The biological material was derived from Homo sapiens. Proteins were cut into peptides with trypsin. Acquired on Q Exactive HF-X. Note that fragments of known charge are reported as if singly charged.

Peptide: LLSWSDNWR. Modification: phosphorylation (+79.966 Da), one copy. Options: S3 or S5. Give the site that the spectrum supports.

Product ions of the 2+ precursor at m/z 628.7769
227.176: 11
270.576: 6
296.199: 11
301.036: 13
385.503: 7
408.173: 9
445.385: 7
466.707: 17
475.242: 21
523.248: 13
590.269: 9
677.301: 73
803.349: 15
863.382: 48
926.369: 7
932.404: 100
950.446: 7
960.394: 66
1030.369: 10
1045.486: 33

The position is S3, as in LLS(ph)WSDNWR. S3, not S5, is consistent with y5 at 677.301 and y6 at 863.382.

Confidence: 99%
Peak labels: 932.40 is y7-H3PO4, 677.30 is y5, 863.38 is y6, 1045.49 is y8-H3PO4, 475.24 is y3, 466.71 is y7-H3PO4^2, 523.25 is y8-H3PO4^2, 227.18 is b2, 296.20 is b3-H3PO4, 590.27 is y4